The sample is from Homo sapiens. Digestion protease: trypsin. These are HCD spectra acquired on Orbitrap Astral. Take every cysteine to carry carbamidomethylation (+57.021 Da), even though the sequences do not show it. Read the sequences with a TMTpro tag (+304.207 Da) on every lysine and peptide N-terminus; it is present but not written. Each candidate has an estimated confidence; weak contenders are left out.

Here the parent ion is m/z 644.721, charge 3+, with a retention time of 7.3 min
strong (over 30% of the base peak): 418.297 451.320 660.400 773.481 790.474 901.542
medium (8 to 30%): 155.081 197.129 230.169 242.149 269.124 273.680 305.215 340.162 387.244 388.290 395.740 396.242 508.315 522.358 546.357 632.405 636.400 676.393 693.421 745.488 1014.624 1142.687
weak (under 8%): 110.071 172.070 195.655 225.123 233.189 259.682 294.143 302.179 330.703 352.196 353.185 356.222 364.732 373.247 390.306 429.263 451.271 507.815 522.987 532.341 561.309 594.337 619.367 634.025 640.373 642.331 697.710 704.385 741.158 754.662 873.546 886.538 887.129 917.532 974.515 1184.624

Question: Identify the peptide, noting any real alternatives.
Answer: LQNLQLQPGNAK, probability 99%

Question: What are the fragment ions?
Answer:
int PG	155.08
int GN	172.07
int LQ	242.15
int PGN	269.12
intact tag	305.22
int PGNA	340.16
a1	390.31
y5++	395.74
b1	418.30
y1	451.32
y2	522.36
b2	546.36
y3-NH3	619.37
a3	632.41
y3	636.40
b3	660.40
y4-NH3	676.39
y4	693.42
a4	745.49
b4	773.48
y5	790.47
a5	873.55
b5	901.54
b6	1014.62
b7	1142.69

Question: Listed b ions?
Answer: b1, b2, b3, b4, b5, b6 and b7.

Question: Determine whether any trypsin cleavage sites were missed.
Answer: No missed sites.

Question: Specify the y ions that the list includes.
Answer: y1, y2, y3, y4 and y5.

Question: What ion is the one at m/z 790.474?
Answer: Identity of m/z 790.474: y5 - the last 5 residues (PGNAK), charge 1+.